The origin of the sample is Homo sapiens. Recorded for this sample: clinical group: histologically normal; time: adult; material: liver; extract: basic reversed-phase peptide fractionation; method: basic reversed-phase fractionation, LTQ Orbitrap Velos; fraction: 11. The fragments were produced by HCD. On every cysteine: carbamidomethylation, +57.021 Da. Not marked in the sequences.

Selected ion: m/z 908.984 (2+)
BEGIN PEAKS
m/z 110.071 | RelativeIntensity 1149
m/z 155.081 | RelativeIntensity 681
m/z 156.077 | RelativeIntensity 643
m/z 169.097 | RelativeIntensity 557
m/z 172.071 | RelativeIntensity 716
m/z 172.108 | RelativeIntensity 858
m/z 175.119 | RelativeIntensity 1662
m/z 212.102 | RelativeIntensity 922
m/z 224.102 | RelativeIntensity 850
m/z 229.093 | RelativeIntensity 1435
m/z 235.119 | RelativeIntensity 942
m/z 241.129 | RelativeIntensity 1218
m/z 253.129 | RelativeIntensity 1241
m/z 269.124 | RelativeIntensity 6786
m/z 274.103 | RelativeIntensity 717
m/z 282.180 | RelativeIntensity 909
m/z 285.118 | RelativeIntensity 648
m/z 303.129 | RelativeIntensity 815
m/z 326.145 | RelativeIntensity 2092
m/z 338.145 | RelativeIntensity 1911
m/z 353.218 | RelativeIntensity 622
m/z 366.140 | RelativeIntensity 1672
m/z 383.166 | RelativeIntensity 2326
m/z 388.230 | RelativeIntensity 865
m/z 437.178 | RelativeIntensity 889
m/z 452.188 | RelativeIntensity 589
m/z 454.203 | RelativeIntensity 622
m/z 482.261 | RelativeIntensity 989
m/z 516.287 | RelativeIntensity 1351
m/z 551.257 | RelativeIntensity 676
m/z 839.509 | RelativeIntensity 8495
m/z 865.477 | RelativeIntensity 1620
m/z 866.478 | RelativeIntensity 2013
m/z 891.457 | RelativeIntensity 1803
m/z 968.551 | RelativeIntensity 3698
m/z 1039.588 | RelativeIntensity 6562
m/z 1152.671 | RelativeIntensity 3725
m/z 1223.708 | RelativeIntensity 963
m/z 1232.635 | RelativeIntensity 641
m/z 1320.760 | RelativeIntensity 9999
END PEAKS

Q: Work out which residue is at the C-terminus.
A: R (arginine).

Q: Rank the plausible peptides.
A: [Carbamyl]-AGGPGNPALAEPLIQNVR (confidence 99%)

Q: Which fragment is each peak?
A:
- 175.119: y1
- 388.230: y3
- 516.287: y4
- 839.509: y7
- 968.551: y8
- 1039.588: y9
- 1152.671: y10
- 1223.708: y11
- 1320.760: y12
- 172.071: b2
- 229.093: b3
- 326.145: b4
- 383.166: b5
- 155.081: internal-GP
- 169.097: internal-PA
- 212.102: internal-NP
- 269.124: internal-PGN
- 282.180: internal-PAL
- 353.218: internal-PALA
- 482.261: internal-PALAE

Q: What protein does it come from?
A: Carbamoyl-phosphate synthase [ammonia], mitochondrial (CPS1, P31327), residues 262 to 279.

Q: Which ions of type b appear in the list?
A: b2, b3, b4 and b5.

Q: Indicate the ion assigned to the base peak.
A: m/z 1320.760 is assigned as y12, that is, the last 12 residues (PALAEPLIQNVR), charge 1+.

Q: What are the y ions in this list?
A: y1, y3, y4, y7, y8, y9, y10, y11 and y12.